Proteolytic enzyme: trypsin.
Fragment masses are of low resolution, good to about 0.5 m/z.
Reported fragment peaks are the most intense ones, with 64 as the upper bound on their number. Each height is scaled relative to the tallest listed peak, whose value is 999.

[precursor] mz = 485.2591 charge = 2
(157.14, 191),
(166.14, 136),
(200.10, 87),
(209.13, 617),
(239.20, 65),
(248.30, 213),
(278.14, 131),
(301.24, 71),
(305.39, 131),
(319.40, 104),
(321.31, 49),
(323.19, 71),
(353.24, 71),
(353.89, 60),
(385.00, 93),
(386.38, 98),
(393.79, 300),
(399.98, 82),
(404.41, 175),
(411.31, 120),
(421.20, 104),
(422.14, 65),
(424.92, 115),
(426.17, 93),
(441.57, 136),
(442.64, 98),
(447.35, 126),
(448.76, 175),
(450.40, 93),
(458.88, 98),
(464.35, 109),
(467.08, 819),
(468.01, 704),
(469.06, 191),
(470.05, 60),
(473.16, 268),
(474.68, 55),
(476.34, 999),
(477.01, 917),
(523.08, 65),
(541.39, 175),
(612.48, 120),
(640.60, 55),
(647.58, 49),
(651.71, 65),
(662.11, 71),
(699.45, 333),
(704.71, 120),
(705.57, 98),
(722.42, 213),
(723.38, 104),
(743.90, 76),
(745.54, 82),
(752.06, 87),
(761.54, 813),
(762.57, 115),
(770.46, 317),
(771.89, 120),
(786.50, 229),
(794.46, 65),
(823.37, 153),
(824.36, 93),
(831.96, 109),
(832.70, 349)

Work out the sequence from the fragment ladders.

The precursor at m/z 485.2591, charge 2+, has a neutral mass of 968.504 Da.

y series, C-terminal end first, starting from the mass of water plus a proton (19.018):
y2 248.30: +229.28 = a gap consistent with D + N, or K/Q + T
y3 319.40: +71.10 = A
y4 447.35: +127.95 = K/Q
y6 647.58: +200.23 = a gap consistent with A + E, or C + P, or L/I + S, or T + V
y7 761.54: +113.96 = N
y8 832.70: +71.16 = A
What is left from the last y ion to MH+: 136.81 = H

Take a proton (1.007) as the start and read the b series from the N-terminus:
b2 209.13: +208.12 = a gap consistent with A + H
b3 323.19: +114.06 = N
b ion 722.42: +399.23 = residues not identified by this step
b ion 823.37: +100.95 = T
Going from the last b ion to the whole peptide (MH+ minus water): 128.13 = K/Q

Putting the steps together: HAN[gap 200.23](K/Q)AT(K/Q). This is not a full sequence.

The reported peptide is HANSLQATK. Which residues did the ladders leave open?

200.23: SL, 200.116 by calculation
Its calculated mass is 968.504 Da, and the precursor gives 968.504.

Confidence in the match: 99%
Interpreted peaks: b2 = 209.13; y2 = 248.30; y3-H2O = 301.24; y3 = 319.40; b3 = 323.19; y4 = 447.35; prec-H2O²⁺ = 476.34; y6 = 647.58; b7 = 722.42; b7 M+1 = 723.38; y7 = 761.54; y7 M+1 = 762.57; b8 = 823.37; b8 M+1 = 824.36; y8 = 832.70